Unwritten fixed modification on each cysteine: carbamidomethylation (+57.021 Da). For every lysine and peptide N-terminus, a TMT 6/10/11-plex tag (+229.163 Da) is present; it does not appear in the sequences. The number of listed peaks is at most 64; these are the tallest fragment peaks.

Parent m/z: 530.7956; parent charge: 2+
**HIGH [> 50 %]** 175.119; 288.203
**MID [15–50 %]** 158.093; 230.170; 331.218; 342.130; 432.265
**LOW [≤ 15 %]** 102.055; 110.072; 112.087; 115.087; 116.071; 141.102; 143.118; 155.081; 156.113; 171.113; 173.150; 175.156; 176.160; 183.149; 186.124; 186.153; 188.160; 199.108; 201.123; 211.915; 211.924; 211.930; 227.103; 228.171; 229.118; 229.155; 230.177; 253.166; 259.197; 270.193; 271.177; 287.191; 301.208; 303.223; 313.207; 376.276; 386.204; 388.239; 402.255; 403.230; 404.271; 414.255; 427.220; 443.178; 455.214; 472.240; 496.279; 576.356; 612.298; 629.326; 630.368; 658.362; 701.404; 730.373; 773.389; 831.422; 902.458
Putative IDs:
- TTPEDLR | 99%
PTMs: only the fixed ones
Formula: C42[13C]4H78N11[15N]O16
Bonds covered: 5 of 6
Residues whose order the peaks leave open: P3-E4
Labelled peaks: 102.055 is immonium E; 112.087 is immonium R-NH3; 158.093 is y1-NH3; 171.113 is internal TP-CO; 175.119 is y1; 199.108 is internal TP; 201.123 is internal DL-CO; 227.103 is internal PE; 229.118 is internal DL; 230.170 is intact tag; 270.193 is y2-H2O; 271.177 is y2-NH3; 288.203 is y2; 303.223 is a1; 331.218 is b1; 342.130 is internal PED; 386.204 is y3-NH3; 403.230 is y3; 404.271 is a2; 414.255 is b2-H2O; 432.265 is b2; 443.178 is internal TPED; 455.214 is internal PEDL; 612.298 is y5-NH3; 629.326 is y5; 630.368 is a4; 658.362 is b4; 730.373 is y6; 773.389 is b5

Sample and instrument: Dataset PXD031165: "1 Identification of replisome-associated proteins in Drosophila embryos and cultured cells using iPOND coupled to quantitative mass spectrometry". Organism(s): Drosophila melanogaster. Recorded for this sample: material: whole embryos; time: 3-5 h after egg laying (post-MZT); extract: iPOND streptavidin pull-down of EdU-labelled nascent chromatin; multiplexed conditions: EdU pulse and thymidine chase replicates. The protease used was trypsin. The spectra were recorded with HCD fragmentation.